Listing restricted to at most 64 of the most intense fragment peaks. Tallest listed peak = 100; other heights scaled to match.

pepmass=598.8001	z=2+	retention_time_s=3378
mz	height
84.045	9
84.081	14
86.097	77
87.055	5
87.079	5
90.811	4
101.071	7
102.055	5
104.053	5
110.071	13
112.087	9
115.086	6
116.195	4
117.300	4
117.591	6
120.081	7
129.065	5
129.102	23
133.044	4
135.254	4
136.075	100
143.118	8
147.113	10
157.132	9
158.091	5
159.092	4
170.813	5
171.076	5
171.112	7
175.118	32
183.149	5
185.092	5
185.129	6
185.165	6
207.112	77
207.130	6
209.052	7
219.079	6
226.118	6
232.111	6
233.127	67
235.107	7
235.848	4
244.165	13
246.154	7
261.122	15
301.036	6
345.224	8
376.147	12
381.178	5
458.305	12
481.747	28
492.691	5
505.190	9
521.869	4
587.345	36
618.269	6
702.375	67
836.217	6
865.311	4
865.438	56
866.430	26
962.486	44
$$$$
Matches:
* AYPYDELVAR	secure
Modifications: none; Chemical formula: C55H81N13O17; Calculated mass: 1195.5873 Da; Explained intensity: 72%; Bond coverage: 8 of 9; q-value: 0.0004; Protein: site-specific DNA-methyltransferase (adenine-specific) (NITMOv2_1889, A0A0K2GBR2); Protein positions: 434-443; Protein's organism: Nitrospira moscoviensis; Order not fixed by the main ion series: A1-Y2
Fragment matches: {"175.118": "y1", "246.154": "y2", "345.224": "y3", "458.305": "y4", "587.345": "y5", "702.375": "y6", "865.438": "y7", "962.486": "y8", "481.747": "y8++", "235.107": "b2", "158.091": "y1-NH3", "207.112": "a2", "143.118": "int(VA-CO)", "171.112": "int(VA)", "233.127": "int(YP-CO)", "261.122": "int(YP)", "376.147": "int(PYD)", "505.190": "int(PYDE)", "618.269": "int(PYDEL)", "84.045": "immonium E-H2O", "86.097": "immonium L/I", "102.055": "immonium E", "112.087": "immonium R-NH3", "136.075": "immonium Y"}

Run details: The sample under study is from Nitrospira moscoviensis. Recorded for this sample: run type: fraction series; strain: M-1; genome: NZ_CP011801.1; material: cells; medium: NOB mineral salts medium with nitrite; setting: membrane bioreactor, steady state; extract: soluble protein fraction, high pH reversed-phase fractionated; fraction: high pH fraction 3. Enzymatic digestion was performed using trypsin. The spectra were recorded on Q Exactive.